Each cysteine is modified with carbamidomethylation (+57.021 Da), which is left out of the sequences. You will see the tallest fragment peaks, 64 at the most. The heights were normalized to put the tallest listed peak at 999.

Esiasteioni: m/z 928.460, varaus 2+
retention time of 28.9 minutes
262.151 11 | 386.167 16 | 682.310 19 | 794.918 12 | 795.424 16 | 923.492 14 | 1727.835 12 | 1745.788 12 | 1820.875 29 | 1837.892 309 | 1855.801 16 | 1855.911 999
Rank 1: QQEIAFTDKLYAADSR, 0.90
Modified residues: none
Formula: C81H126N22O28
Calculated monoisotopic mass: 1854.9112 Da
Bonds covered: 5 of 15
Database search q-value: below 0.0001
Neutral mass: 1854.905 Da
Peak identities:
262.151 11 y2 | 386.167 16 b3 | 682.310 19 y6 | 794.918 12 ? | 795.424 16 ? | 923.492 14 y8 | 1727.835 12 y15 | 1745.788 12 ? | 1820.875 29 ? | 1837.892 309 ? | 1855.801 16 ? | 1855.911 999 p

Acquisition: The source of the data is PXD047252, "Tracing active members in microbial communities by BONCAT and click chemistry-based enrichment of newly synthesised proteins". The study's record names Saccharomyces cerevisiae and Escherichia coli str. K-12 substr. W3110. Recorded for this sample: extract: newly synthesised protein eluate (amino acid-blocked streptavidin beads). Proteolysis was carried out with trypsin. MS used: Bruker Daltonics timsTOF series.